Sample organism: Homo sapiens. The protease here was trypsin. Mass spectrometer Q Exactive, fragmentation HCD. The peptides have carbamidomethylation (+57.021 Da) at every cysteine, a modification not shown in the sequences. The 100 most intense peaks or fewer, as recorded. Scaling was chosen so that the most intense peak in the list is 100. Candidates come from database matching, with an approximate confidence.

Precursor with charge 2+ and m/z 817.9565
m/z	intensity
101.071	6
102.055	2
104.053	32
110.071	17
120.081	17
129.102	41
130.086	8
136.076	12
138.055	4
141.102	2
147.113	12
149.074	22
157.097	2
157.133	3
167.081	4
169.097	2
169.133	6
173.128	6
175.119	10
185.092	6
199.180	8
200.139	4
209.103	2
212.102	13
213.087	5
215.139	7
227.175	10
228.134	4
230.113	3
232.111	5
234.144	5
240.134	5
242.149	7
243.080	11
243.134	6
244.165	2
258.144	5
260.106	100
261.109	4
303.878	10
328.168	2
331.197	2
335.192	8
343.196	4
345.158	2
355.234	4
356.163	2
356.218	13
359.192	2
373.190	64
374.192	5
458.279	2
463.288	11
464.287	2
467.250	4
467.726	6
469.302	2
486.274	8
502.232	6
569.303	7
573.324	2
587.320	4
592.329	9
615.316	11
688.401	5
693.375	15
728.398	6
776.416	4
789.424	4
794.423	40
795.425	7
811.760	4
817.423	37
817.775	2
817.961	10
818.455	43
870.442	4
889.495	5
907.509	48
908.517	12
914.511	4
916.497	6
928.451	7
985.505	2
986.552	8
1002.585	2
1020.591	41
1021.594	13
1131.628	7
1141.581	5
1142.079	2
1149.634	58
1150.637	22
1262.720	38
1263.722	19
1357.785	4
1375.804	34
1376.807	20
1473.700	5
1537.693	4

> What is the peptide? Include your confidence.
{"MQLLEIITTEKTSK": "99%"}

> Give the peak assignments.
101.071	imm(Q)
102.055	imm(E)
104.053	imm(M)
129.102	y1-H2O+
130.086	y1-NH3+
147.113	y1+
199.180	internal LL-CO
215.139	internal IT
227.175	internal LL
232.111	a2+
234.144	y2+
240.134	internal EK-H2O
242.149	internal QL
243.080	b2-NH3+
243.134	internal LE
258.144	internal EK
260.106	b2+
261.109	b2+ isotope
335.192	y3+
355.234	internal QLL
356.163	b3-NH3+
356.218	internal LLE
359.192	internal TEK
373.190	b3+
374.192	b3+ isotope
458.279	a4+
463.288	y4+
464.287	y4+ isotope
469.302	internal LLEI
486.274	b4+
587.320	a5+
592.329	y5+
615.316	b5+
688.401	y12++
693.375	y6+
728.398	b6+
776.416	y7-H2O+
794.423	y7+
795.425	y7+ isotope
889.495	y8-H2O+
907.509	y8+
908.517	y8+ isotope
1002.585	y9-H2O+
1020.591	y9+
1021.594	y9+ isotope
1131.628	y10-H2O+
1149.634	y10+
1150.637	y10+ isotope
1262.720	y11+
1263.722	y11+ isotope
1357.785	y12-H2O+
1375.804	y12+
1376.807	y12+ isotope